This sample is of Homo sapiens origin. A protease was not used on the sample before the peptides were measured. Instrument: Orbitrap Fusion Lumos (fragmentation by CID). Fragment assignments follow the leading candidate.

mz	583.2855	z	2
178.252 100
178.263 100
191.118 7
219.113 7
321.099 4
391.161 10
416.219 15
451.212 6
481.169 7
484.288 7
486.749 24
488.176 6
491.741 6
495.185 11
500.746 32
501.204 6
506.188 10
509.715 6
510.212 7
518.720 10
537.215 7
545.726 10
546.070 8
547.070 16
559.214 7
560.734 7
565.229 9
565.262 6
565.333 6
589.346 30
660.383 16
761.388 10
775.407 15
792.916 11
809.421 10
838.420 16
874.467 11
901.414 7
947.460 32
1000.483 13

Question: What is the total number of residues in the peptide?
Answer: Residue count: 11.

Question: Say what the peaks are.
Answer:
* 589.35 = y5
* 660.38 = y6
* 775.41 = y7
* 947.46 = y9
* 219.11 = b2
* 391.16 = b4
* 506.19 = b5
* 901.41 = b9
* 451.21 = b9 2+
* 1000.48 = b10
* 500.75 = b10 2+
* 488.18 = b5-H2O
* 559.21 = b6-H2O
* 491.74 = b10-H2O 2+
* 191.12 = a2

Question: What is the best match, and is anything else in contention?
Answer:
#1 FAGDDAPRAVF - 99%

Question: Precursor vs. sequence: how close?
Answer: Using the theoretical m/z of 583.2855, one obtains an error of +0.1 ppm.